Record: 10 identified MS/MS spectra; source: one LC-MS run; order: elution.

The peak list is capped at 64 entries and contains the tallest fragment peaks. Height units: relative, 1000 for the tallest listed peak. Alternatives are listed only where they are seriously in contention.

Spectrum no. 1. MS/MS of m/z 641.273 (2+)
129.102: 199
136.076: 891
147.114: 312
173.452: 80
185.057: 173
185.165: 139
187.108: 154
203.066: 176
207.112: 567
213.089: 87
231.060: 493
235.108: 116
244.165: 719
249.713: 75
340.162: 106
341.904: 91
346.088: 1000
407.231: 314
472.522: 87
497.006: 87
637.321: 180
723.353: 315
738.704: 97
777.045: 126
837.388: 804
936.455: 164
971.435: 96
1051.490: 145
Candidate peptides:
1. DDDVNGC[Carbamidomethyl]VYPK, probability 0.99
Backbone bonds with an ion: 7 of 10; Neutral mass: 1280.531 Da
Fragment annotation: 147.114 -> y1, 244.165 -> y2, 407.231 -> y3, 723.353 -> y6, 837.388 -> y7, 936.455 -> y8, 1051.490 -> y9, 231.060 -> b2, 346.088 -> b3, 129.102 -> y1-H2O, 203.066 -> a2, 136.076 -> immonium Y

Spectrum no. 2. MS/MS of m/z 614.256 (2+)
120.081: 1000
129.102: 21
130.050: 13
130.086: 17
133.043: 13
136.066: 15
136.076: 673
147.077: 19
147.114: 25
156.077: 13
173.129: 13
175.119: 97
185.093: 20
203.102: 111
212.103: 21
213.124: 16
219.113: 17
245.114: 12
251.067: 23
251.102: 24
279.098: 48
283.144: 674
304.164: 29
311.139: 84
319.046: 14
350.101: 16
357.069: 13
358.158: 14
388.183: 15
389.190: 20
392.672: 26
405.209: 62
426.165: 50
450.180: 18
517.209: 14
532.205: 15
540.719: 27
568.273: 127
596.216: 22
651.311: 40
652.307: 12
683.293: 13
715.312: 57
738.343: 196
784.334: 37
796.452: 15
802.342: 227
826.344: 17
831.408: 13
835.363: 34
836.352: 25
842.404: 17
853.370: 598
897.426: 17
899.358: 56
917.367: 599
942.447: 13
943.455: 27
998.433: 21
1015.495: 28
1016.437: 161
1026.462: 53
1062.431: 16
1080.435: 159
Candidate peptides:
1. FYDSM[Oxidation]YTER, probability 0.99
Backbone bonds with an ion: 8 of 8; Neutral mass: 1226.497 Da
Fragment annotation: 175.119 -> y1, 304.164 -> y2, 405.209 -> y3, 568.273 -> y4, 715.312 -> y5, 358.158 -> y5++, 802.342 -> y6, 917.367 -> y7, 1080.435 -> y8, 540.719 -> y8++, 311.139 -> b2, 426.165 -> b3, 388.183 -> y3-NH3, 651.311 -> y5-CH4SO, 738.343 -> y6-CH4SO, 784.334 -> y6-H2O, 392.672 -> y6-H2O++, 853.370 -> y7-CH4SO, 899.358 -> y7-H2O, 450.180 -> y7-H2O++, 1016.437 -> y8-CH4SO, 1062.431 -> y8-H2O, 532.205 -> y8-NH3++, 283.144 -> a2, 251.102 -> int. YD-CO, 279.098 -> int. YD, 350.101 -> int. DSM[Oxidation], 120.081 -> immonium F, 136.076 -> immonium Y

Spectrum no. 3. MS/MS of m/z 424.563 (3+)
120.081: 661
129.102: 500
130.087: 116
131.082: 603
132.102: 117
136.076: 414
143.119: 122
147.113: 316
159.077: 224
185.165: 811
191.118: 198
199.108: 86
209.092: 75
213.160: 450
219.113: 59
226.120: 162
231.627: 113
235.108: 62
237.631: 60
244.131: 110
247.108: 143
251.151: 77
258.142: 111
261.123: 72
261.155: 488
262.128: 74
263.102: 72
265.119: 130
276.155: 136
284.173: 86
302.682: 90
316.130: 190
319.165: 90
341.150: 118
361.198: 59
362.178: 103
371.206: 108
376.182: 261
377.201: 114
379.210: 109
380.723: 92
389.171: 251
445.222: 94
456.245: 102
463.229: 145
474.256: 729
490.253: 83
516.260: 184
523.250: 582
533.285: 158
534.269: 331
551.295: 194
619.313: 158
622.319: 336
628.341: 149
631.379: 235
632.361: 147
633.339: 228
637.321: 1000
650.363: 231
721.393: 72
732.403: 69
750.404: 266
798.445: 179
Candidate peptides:
1. QLHTAVVFDNK, probability 0.99
Backbone bonds with an ion: 7 of 10; Neutral mass: 1270.667 Da
Fragment annotation: 147.113 -> y1, 261.155 -> y2, 131.082 -> y2++, 376.182 -> y3, 523.250 -> y4, 262.128 -> y4++, 622.319 -> y5, 721.393 -> y6, 361.198 -> y6++, 379.210 -> b3, 551.295 -> b5, 276.155 -> b5++, 650.363 -> b6, 129.102 -> y1-H2O, 130.087 -> y1-NH3, 244.131 -> y2-NH3, 362.178 -> b3-NH3, 463.229 -> b4-NH3, 231.627 -> b4-H2O++, 533.285 -> b5-H2O, 534.269 -> b5-NH3, 632.361 -> b6-H2O, 633.339 -> b6-NH3, 732.403 -> b7-NH3, 235.108 -> int. FD-CO, 251.151 -> int. LH, 263.102 -> int. FD, 120.081 -> immonium F
Likely interfering peptide: VLYPTEK, charge 2, m/z 425.24; its peaks: 213.160 -> b2, 377.201 -> y3, 474.256 -> y4, 637.321 -> y5, 750.404 -> y6

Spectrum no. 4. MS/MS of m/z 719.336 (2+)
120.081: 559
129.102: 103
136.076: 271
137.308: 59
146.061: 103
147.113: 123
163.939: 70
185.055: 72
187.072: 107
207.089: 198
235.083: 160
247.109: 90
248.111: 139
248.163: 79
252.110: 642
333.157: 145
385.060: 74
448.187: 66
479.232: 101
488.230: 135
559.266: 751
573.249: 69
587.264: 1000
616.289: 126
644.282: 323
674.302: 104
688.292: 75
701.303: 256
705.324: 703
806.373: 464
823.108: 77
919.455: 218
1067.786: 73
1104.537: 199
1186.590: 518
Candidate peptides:
1. ADFGQLTPENSMK, probability 0.99
Backbone bonds with an ion: 7 of 12; Neutral mass: 1436.657 Da
Fragment annotation: 147.113 -> y1, 479.232 -> y4, 705.324 -> y6, 806.373 -> y7, 919.455 -> y8, 1104.537 -> y10, 187.072 -> b2, 129.102 -> y1-H2O, 688.292 -> y6-NH3, 333.157 -> int. FGQ, 120.081 -> immonium F

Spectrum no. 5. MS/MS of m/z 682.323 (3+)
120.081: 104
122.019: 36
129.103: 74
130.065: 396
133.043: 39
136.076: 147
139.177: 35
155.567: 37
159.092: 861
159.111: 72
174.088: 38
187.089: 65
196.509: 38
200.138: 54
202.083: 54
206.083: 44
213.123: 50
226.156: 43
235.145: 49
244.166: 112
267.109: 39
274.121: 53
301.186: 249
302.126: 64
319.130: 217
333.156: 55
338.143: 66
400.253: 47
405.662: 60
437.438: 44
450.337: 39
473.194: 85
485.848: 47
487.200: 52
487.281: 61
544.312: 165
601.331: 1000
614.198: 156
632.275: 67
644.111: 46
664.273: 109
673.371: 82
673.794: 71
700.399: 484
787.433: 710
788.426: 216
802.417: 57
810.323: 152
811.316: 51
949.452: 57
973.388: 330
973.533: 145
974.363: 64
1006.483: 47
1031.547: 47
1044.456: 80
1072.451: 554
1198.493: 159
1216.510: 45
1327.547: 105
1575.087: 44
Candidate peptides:
1. NSC[Carbamidomethyl]DHPVYVWSVGGSVGPK, probability 0.99
Backbone bonds with an ion: 13 of 18; Neutral mass: 2043.947 Da
Fragment annotation: 244.166 -> y2, 301.186 -> y3, 400.253 -> y4, 487.281 -> y5, 544.312 -> y6, 601.331 -> y7, 700.399 -> y8, 787.433 -> y9, 202.083 -> b2, 614.198 -> b5, 810.323 -> b7, 405.662 -> b7++, 973.388 -> b8, 487.200 -> b8++, 1072.451 -> b9, 129.103 -> y1-H2O, 226.156 -> y2-H2O, 235.145 -> y5-H2O++, 1327.547 -> b11-H2O, 664.273 -> b11-H2O++, 174.088 -> a2, 1044.456 -> a9, 274.121 -> int. WS, 133.043 -> immonium C(cam), 136.076 -> immonium Y, 159.092 -> immonium W

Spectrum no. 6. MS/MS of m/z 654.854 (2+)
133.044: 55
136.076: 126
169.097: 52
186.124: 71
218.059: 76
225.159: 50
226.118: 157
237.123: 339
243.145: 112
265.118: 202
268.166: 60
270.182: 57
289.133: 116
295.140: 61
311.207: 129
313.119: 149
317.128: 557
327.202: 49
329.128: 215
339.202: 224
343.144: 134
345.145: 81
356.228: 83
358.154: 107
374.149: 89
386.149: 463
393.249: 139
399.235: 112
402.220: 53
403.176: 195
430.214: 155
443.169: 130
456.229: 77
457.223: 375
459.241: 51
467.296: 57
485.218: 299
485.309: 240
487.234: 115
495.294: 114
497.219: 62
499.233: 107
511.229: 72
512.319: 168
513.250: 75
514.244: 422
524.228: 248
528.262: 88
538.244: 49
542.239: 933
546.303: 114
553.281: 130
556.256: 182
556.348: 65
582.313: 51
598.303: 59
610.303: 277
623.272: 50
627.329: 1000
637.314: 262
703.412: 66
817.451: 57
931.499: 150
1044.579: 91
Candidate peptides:
1. TYINNFAPQLK, probability 0.90
Backbone bonds with an ion: 6 of 10; Neutral mass: 1307.693 Da
Fragment annotation: 485.309 -> y4, 556.348 -> y5, 703.412 -> y6, 817.451 -> y7, 931.499 -> y8, 1044.579 -> y9, 265.118 -> b2, 467.296 -> y4-H2O, 237.123 -> a2, 136.076 -> immonium Y

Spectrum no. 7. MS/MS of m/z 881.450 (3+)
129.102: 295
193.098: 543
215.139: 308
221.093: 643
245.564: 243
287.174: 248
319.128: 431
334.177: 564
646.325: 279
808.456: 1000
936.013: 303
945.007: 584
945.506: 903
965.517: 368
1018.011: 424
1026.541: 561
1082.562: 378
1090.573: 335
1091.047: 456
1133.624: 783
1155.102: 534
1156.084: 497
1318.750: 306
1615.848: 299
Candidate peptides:
1. GYIEQYGTDPVTGKPAPYSATSVLK, probability 0.90
Backbone bonds with an ion: 8 of 24; Neutral mass: 2641.328 Da
Fragment annotation: 1133.624 -> y11, 1318.750 -> y13, 808.456 -> y16++, 945.007 -> y19++, 1026.541 -> y20++, 1090.573 -> y21++, 1155.102 -> y22++, 221.093 -> b2, 334.177 -> b3, 129.102 -> y1-H2O, 215.139 -> y4-NH3++, 936.013 -> y19-H2O++, 193.098 -> a2, 287.174 -> int. TGK, 945.506 -> y19++ isotope

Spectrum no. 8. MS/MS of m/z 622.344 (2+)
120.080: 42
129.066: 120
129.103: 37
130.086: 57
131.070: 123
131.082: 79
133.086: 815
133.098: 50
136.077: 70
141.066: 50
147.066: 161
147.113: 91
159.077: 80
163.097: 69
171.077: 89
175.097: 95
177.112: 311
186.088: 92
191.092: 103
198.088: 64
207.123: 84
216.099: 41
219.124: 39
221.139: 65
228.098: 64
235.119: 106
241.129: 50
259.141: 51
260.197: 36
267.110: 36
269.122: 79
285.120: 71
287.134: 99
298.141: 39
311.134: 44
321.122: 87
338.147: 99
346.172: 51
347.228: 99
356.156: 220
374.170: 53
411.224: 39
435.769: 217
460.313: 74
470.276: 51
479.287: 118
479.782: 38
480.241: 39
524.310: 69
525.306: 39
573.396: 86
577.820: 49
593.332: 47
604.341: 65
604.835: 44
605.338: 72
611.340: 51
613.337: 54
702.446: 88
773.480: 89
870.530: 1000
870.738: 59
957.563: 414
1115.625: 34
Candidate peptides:
1. AGGTSPAELLSIK, probability 0.99
Backbone bonds with an ion: 11 of 12; Neutral mass: 1242.673 Da
Fragment annotation: 147.113 -> y1, 260.197 -> y2, 347.228 -> y3, 460.313 -> y4, 573.396 -> y5, 702.446 -> y6, 773.480 -> y7, 870.530 -> y8, 435.769 -> y8++, 957.563 -> y9, 479.287 -> y9++, 1115.625 -> y11, 129.066 -> b2, 186.088 -> b3, 287.134 -> b4, 374.170 -> b5, 129.103 -> y1-H2O, 130.086 -> y1-NH3, 470.276 -> y9-H2O++, 577.820 -> y12-H2O++, 269.122 -> b4-H2O, 356.156 -> b5-H2O, 259.141 -> a4, 346.172 -> a5, 613.337 -> precursor-H2O++, 131.082 -> int. GT-CO, 141.066 -> int. GT-H2O, 159.077 -> int. GT, 198.088 -> int. GGT-H2O, 216.099 -> int. GGT, 298.141 -> int. PAE, 411.224 -> int. PAEL, 524.310 -> int. PAELL, 611.340 -> int. PAELLS

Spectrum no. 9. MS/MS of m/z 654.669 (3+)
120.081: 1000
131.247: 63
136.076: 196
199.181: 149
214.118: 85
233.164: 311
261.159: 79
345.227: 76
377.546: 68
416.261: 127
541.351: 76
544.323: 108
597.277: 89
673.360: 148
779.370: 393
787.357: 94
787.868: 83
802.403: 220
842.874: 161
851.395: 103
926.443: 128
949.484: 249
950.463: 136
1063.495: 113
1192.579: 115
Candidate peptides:
1. ILGSVNADATAFEEQAGLR, probability 0.90
Backbone bonds with an ion: 7 of 18; Neutral mass: 1960.985 Da
Fragment annotation: 345.227 -> y3, 416.261 -> y4, 544.323 -> y5, 673.360 -> y6, 802.403 -> y7, 949.484 -> y8, 1192.579 -> y11, 787.868 -> y15-NH3++, 199.181 -> a2, 214.118 -> int. VN, 120.081 -> immonium F

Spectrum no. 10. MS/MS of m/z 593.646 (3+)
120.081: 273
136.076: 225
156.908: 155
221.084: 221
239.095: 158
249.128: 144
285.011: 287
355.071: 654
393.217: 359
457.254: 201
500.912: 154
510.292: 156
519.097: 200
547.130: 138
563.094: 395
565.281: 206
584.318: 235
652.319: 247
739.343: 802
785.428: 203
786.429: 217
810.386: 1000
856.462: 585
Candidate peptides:
1. LPVEAFQALASSTSETK, probability 0.90
Backbone bonds with an ion: 7 of 16; Neutral mass: 1777.916 Da
Fragment annotation: 565.281 -> y5, 652.319 -> y6, 739.343 -> y7, 810.386 -> y8, 510.292 -> b5, 785.428 -> b7, 856.462 -> b8, 120.081 -> immonium F

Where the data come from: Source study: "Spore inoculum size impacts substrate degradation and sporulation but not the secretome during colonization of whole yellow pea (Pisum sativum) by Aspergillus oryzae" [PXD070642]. Organisms in this study: Lathyrus oleraceus and Aspergillus oryzae RIB40. Aqueous extracts of colonized peas; SDC lysis, TCEP/CAA reduction-alkylation, Lys-C/trypsin digestion, C18 cleanup; nanoLC C18 85 min gradient, Orbitrap Exploris 480 DDA HCD, technical triplicates. Sample conditions: material: aqueous extract of colonized pea; time: 7 days; medium: whole yellow pea (solid-state fermentation). The protease here was trypsin. The measurements were made on Orbitrap Exploris 480.